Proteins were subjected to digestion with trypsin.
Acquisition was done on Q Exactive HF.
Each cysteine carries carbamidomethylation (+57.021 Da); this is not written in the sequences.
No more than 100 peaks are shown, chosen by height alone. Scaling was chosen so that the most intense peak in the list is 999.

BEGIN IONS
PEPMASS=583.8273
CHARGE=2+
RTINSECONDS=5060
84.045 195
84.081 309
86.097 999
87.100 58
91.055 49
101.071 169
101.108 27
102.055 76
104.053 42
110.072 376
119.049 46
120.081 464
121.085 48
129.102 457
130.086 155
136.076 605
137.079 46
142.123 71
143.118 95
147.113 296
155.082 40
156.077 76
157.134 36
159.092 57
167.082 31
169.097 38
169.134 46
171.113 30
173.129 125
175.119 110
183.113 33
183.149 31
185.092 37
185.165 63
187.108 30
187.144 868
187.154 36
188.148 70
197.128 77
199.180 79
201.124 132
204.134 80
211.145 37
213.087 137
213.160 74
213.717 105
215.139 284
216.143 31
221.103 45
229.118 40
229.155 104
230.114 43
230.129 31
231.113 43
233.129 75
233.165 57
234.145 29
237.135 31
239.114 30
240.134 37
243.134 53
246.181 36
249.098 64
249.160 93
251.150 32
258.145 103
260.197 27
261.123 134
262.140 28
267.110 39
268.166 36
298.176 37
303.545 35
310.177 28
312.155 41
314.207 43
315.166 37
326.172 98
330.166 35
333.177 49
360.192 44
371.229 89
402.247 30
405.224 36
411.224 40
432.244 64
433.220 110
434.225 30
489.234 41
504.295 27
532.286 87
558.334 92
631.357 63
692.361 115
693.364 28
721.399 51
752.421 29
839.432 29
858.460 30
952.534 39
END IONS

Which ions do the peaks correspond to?
147.11 [y1]; 204.13 [y2]; 333.18 [y3]; 432.24 [y4]; 692.36 [y6]; 839.43 [y7]; 215.14 [b2]; 129.10 [y1-H2O]; 130.09 [y1-NH3]; 187.11 [y2-NH3]; 315.17 [y3-H2O]; 197.13 [b2-H2O]; 187.14 [a2]; 201.12 [internal VE-CO]; 229.12 [internal VE]; 233.13 [internal PY-CO]; 261.12 [internal PY]; 360.19 [internal PYV]; 489.23 [internal PYVE]; 84.05 [imm E-H2O]; 84.08 [imm K-NH3]; 86.10 [imm L/I]; 101.11 [imm K]; 102.06 [imm E]; 120.08 [imm F]; 136.08 [imm Y]; 87.10 [imm L/I M+1]; 121.09 [imm F M+1]; 137.08 [imm Y M+1]; 188.15 [a2 M+1]; 216.14 [b2 M+1]; 693.36 [y6 M+1]

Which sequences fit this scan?
TIIFPYVEGK [0.99]

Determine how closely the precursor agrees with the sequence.
Referenced to the computed m/z of 583.8264, the error is +1.5 ppm.

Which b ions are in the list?
b2.

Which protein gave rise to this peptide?
Iron-regulated surface determinant protein B (isdB, Q99UX5), residues 415 to 424.

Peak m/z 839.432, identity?
The signal at m/z 839.432 is annotated y7: the last 7 residues (FPYVEGK), charge 1+.